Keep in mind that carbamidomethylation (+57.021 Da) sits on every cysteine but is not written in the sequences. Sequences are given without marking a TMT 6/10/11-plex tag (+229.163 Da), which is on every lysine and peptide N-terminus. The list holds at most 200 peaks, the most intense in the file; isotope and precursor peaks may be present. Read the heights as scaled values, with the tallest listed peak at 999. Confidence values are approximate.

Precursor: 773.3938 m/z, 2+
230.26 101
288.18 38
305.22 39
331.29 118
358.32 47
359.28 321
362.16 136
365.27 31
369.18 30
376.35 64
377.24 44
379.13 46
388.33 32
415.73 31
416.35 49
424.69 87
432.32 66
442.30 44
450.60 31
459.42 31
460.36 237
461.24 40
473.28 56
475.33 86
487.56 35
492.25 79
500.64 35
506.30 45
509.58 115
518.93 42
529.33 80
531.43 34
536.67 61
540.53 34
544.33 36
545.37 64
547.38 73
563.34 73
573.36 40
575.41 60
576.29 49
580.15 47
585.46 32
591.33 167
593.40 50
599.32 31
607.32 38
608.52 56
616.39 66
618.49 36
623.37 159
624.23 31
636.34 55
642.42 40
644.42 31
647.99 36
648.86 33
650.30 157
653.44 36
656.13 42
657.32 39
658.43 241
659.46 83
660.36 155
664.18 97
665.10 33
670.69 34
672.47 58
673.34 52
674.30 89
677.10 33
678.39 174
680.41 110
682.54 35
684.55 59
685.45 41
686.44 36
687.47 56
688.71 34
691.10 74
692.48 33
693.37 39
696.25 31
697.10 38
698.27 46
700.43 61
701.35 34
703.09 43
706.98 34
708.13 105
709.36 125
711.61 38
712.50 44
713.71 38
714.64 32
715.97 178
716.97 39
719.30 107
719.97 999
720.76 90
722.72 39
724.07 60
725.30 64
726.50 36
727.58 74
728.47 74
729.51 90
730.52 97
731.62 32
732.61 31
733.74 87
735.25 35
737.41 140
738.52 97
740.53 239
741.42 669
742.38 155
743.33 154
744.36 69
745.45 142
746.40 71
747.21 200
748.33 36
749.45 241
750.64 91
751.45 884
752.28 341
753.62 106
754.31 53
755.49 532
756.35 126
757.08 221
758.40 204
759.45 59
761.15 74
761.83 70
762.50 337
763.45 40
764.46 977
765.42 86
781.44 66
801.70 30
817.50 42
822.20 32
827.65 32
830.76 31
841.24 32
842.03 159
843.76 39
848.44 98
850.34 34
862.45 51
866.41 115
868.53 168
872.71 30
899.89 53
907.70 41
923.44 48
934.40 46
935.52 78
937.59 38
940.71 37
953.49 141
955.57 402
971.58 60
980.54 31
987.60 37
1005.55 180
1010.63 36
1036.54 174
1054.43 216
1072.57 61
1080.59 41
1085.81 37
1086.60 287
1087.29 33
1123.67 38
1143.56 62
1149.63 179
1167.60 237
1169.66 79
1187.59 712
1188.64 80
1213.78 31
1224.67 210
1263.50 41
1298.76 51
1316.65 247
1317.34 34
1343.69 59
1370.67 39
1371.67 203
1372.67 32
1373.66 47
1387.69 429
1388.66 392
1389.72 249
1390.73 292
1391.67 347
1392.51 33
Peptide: ETMSSTSTLGFR
Posterior probability: 99%
PTMs: only the fixed ones | Monoisotopic mass: 1544.7707 Da | Explained intensity: 30% | Source protein: Inositol-trisphosphate 3-kinase C (ITPKC, Q96DU7) | Location: 542-553 | Order not fixed by the main ion series: none
Interpreted peaks:
- y2-NH3, 305.22
- a1, 331.29
- b1, 359.28
- a2, 432.32
- b2-H2O, 442.30
- b2, 460.36
- b2 M+1, 461.24
- y4-NH3, 475.33
- a3, 563.34
- b3-H2O, 573.36
- y5-H2O, 575.41
- b3, 591.33
- y5, 593.40
- a4, 650.30
- b4-H2O, 660.36
- b4, 678.39
- y6, 680.41
- a5, 737.41
- parent-H2O^2, 764.46
- b5, 765.42
- y7, 781.44
- b6-H2O, 848.44
- b6, 866.41
- y8, 868.53
- b7-H2O, 935.52
- b7, 953.49
- y9, 955.57
- b8-H2O, 1036.54
- b8, 1054.43
- y10, 1086.60
- b9-H2O, 1149.63
- b9, 1167.60
- y11-H2O, 1169.66
- y11, 1187.59
- y11 M+1, 1188.64
- b10, 1224.67
- b11, 1371.67
- b11 M+1, 1372.67

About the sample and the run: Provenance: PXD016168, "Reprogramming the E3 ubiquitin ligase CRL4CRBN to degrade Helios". The biological material was derived from Homo sapiens. The sample: run type: fraction series; strain: Jurkat; material: cells; health: T-cell acute lymphoblastic leukemia cell line; time: 4 hours; tmt channels: vehicle (DMSO) x3, ALV1 1 µM, ALV2 1 µM; fraction: 8. The protein sample was treated with trypsin for digestion. Precursors were fragmented using CID; instrument: Orbitrap Fusion Lumos. Fragment masses are of low resolution, good to about 0.5 m/z.